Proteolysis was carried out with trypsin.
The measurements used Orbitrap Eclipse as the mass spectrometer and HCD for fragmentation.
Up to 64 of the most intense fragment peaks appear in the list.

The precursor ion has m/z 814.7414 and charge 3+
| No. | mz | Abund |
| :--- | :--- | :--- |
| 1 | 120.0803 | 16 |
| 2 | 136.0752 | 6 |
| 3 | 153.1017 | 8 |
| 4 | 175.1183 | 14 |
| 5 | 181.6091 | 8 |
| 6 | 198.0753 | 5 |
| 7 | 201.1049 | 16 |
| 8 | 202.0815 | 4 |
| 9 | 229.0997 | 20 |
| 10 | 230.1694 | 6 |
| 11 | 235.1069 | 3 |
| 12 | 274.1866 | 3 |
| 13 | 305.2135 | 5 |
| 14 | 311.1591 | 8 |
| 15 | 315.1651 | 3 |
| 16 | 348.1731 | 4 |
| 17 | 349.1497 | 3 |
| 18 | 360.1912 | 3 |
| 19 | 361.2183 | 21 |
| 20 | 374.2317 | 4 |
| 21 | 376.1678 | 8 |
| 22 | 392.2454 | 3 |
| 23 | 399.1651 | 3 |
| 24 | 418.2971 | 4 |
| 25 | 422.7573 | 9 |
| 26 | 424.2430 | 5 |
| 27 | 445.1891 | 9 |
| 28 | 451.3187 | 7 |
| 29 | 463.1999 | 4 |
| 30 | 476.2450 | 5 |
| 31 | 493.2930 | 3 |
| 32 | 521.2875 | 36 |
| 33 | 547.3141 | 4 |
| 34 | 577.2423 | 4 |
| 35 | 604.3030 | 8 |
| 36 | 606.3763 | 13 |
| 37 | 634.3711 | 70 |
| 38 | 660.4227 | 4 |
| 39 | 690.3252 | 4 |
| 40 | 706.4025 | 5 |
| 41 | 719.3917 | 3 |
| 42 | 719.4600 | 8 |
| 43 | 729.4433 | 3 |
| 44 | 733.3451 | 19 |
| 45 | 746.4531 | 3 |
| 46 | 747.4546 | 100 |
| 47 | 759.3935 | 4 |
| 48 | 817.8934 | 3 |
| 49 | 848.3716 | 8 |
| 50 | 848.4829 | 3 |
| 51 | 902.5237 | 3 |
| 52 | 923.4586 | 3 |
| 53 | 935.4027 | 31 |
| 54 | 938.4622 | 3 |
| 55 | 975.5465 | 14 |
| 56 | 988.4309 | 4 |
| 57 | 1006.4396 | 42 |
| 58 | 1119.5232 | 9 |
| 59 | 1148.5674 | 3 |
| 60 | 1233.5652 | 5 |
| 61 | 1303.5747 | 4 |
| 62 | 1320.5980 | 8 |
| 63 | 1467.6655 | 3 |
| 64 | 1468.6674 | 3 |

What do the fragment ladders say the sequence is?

Taking the precursor at m/z 814.7414 with its charge of 3+, we get a neutral mass of 2441.202 Da.

y series | from C-terminus | start H2O + H+ (19.018):
y1 175.1183: +156.1005 = R
y2 274.1866: +99.0683 = V
y3 361.2183: +87.0317 = S
y4 476.2450: +115.0267 = D
y5 604.3030: +128.0580 = Q
y6 733.3451: +129.0421 = E
y7 848.3716: +115.0265 = D
y8 935.4027: +87.0311 = S
y9 1006.4396: +71.0369 = A
y10 1119.5232: +113.0836 = L/I
y11 1233.5652: +114.0420 = N
y12 1320.5980: +87.0328 = S
y13 1467.6655: +147.0675 = F
The whole peptide (MH+) lies 974.54 above the last y ion, matching an unread stretch

Start at 1.007 (a proton) and follow the b series from the N-terminus:
b1 392.2454: +391.2381 = S with the terminal +304.21
b2 521.2875: +129.0421 = E
b3 634.3711: +113.0836 = L/I
b4 747.4546: +113.0835 = L/I
b6 975.5465: +228.0919 = a gap (could be D + L/I, or E + V, or M + P, or N + N, in either order)

The steps fix (tmtpro)-SELL<gap 228.0919>FSNLASDEQDSVR, where a mass stands for residues that they leave open. Mass does not tell L from I, so L stands for either.

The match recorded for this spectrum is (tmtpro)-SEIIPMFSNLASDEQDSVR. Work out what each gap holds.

Gap 228.0919 -> PM (228.093)
Its calculated mass is 2441.207 Da, and the precursor gives 2441.202.

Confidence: 99%
Matched peaks: 120.0803 Imm-F, 175.1183 y1, 201.1049 internal PM-CO, 202.0815 internal SN, 229.0997 internal PM, 235.1069 internal FS, 274.1866 y2, 305.2135 cleaved tag, 315.1651 internal SNL, 349.1497 internal FSN, 361.2183 y3, 376.1678 internal PMF, 392.2454 b1, 463.1999 internal PMFS, 476.2450 y4, 493.2930 a2, 521.2875 b2, 577.2423 internal PMFSN, 604.3030 y5, 606.3763 a3, 634.3711 b3, 690.3252 internal PMFSNL, 719.4600 a4, 729.4433 b4-H2O, 733.3451 y6, 747.4546 b4, 848.3716 y7, 935.4027 y8, 975.5465 b6, 988.4309 y9-H2O, 1006.4396 y9, 1119.5232 y10, 1233.5652 y11, 1303.5747 y12-NH3, 1320.5980 y12, 1467.6655 y13, 1468.6674 y13 iso1